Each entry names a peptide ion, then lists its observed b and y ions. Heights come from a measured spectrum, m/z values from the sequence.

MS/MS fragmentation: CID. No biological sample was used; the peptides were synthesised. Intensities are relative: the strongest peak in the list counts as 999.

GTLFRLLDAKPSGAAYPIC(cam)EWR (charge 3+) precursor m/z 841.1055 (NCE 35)
245.624 10 y3++
272.160 20 b3+
325.639 10 y4++
344.711 20 b6++
361.198 70 y2+
382.181 20 y5++
401.253 30 b7++
430.708 40 y6++
458.766 20 b8++
490.241 30 y3+
494.285 40 b9++
512.239 100 y7++
547.758 90 y8++
558.332 50 b10++
575.330 80 b5+
583.277 50 y9++
606.859 70 b11++
611.787 80 y10++
650.271 90 y4+
655.303 70 y11++
678.885 60 b13++
688.414 90 b6+
703.830 330 y12++
714.404 110 b14++
749.922 130 b15++
763.356 220 y5+
767.877 170 y13++
801.498 300 b7+
803.396 999 y14++
860.408 659 y6+
879.981 60 b17++
916.525 729 b8+
917.451 370 y16++
936.523 70 b18++
973.993 100 y17++
987.562 360 b9+
1016.538 50 b19++
1023.472 519 y7+
1052.044 50 y18++
1081.059 150 b20++
1094.509 210 y8+
1115.657 450 b10+
1125.578 90 y19++
1165.546 110 y9+
1174.099 70 b21++
1182.120 30 y20++
1212.710 60 b11+
1222.567 100 y10+
1232.644 20 y21++
1299.742 30 b12+
1309.599 70 y11+
1356.763 10 b13+
1406.652 270 y12+
1534.747 50 y13+

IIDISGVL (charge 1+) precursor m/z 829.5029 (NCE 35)
342.202 60 b3+
375.224 20 y4+
455.286 50 b4+
488.308 30 y5+
542.318 80 b5+
599.340 120 b6+
603.335 40 y6+
698.408 999 b7+
716.419 20 y7+

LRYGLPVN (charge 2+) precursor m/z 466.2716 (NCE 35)
133.061 60 y1+
232.129 20 y2+
270.192 50 b2+
329.182 889 y3+
350.711 130 b6++
400.245 160 b7++
409.730 30 y7++
433.256 40 b3+
442.266 60 y4+
490.277 20 b4+
603.361 999 b5+
662.351 90 y6+
700.414 20 b6+
799.482 769 b7+

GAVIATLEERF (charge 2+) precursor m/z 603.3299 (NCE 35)
228.134 50 b3+
322.187 50 y2+
341.218 70 b4+
412.255 110 b5+
451.230 100 y3+
489.766 50 y8++
513.303 70 b6+
520.790 999 b10++
539.301 30 y9++
574.819 10 y10++
580.273 230 y4+
626.387 120 b7+
693.357 100 y5+
755.430 60 b8+
794.404 200 y6+
865.441 160 y7+
884.472 50 b9+
978.525 50 y8+
1040.573 200 b10+

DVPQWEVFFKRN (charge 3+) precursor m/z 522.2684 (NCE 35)
215.103 116 b2+
627.325 46 y9++
675.851 999 y10++

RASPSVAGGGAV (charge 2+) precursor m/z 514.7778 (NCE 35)
189.123 10 y2+
228.146 10 b2+
246.145 20 y3+
303.166 20 y4+
315.178 40 b3+
360.188 60 y5+
392.209 20 b9++
412.230 10 b4+
420.720 170 b10++
431.225 100 y6+
456.238 999 b11++
499.262 30 b5+
598.331 120 b6+
669.368 120 b7+
714.378 50 y9+
726.389 20 b8+
783.411 40 b9+
801.410 10 y10+
840.432 80 b10+
911.469 70 b11+

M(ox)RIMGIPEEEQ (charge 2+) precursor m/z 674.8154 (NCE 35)
276.119 30 y2+
405.162 20 y3+
417.228 10 b3+
472.738 10 b8++
537.260 30 b9++
548.268 50 b4+
601.298 30 y10++
601.781 180 b10++
605.290 60 b5+
631.257 999 y5+
718.374 959 b6+
744.341 20 y6+
801.362 30 y7+
932.403 20 y8+
944.469 40 b8+
1073.512 160 b9+
1201.588 40 y10+
1202.554 210 b10+

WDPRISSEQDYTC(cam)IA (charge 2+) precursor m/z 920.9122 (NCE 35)
363.170 20 y3+
464.217 20 y4+
555.267 30 b4+
607.775 10 b10++
627.281 30 y5+
668.352 30 b5+
689.307 30 b11++
739.831 30 b12++
742.308 30 y6+
755.383 30 b6+
770.359 999 y13++
819.846 220 b13++
842.416 20 b7+
870.366 40 y7+
876.388 609 b14++
971.458 50 b8+
1086.441 20 y9+
1099.517 50 b9+
1173.473 20 y10+
1214.544 70 b10+
1286.557 30 y11+
1377.607 70 b11+
1478.655 60 b12+
1539.711 20 y13+

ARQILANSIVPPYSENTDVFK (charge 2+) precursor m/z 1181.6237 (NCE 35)
508.277 10 y4+
653.409 10 b6+
723.367 80 y6+
767.452 20 b7+
852.410 20 y7+
854.484 20 b8+
939.442 80 y8+
967.568 90 b9+
985.503 20 b18++
1004.025 60 y18++
1035.037 20 b19++
1066.637 999 b10+
1068.055 60 y19++
1102.505 20 y9+
1108.571 20 b20++
1163.690 100 b11+
1199.558 40 y10+
1296.611 789 y11+
1395.679 70 y12+
1423.806 60 b13+
1508.763 30 y13+
1510.838 30 b14+
1595.795 20 y14+
1639.880 150 b15+
1709.838 10 y15+
1753.923 10 b16+
1780.875 20 y16+
1854.971 20 b17+
1969.998 60 b18+

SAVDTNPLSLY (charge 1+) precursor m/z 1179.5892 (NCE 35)
495.281 13 y4+
588.262 66 b6+
592.334 618 y5+
685.315 13 b7+
706.377 105 y6+
798.399 197 b8+
807.425 26 y7+
885.431 342 b9+
922.452 26 y8+
998.515 999 b10+
1021.520 79 y9+

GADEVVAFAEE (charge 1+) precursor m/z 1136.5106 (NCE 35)
472.204 20 b5+
495.209 30 y4+
566.246 50 y5+
571.272 90 b6+
642.309 240 b7+
665.314 100 y6+
764.383 10 y7+
789.378 689 b8+
860.415 809 b9+
989.457 999 b10+

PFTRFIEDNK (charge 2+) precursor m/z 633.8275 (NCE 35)
245.128 30 b2+
261.156 340 y2+
376.183 100 y3+
446.240 10 b7++
461.243 10 y7++
502.277 60 b4+
503.753 50 b8++
505.225 70 y4+
511.767 20 y8++
560.775 70 b9++
585.301 40 y9++
618.309 30 y5+
649.346 20 b5+
762.430 190 b6+
765.378 30 y6+
891.472 310 b7+
1006.499 999 b8+
1022.527 50 y8+
1120.542 130 b9+
1169.595 10 y9+

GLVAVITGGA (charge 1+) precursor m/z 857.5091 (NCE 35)
270.181 20 b3+
305.146 20 y4+
341.218 140 b4+
418.230 90 y5+
440.287 300 b5+
517.298 110 y6+
553.371 589 b6+
588.335 140 y7+
654.419 689 b7+
687.404 80 y8+
711.440 739 b8+
768.461 999 b9+
800.488 110 y9+

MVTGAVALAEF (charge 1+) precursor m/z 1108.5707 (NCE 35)
550.287 20 y5+
559.291 60 b6+
630.328 110 b7+
649.356 30 y6+
743.412 400 b8+
777.414 10 y8+
814.449 629 b9+
878.462 80 y9+
943.492 999 b10+
977.530 50 y10+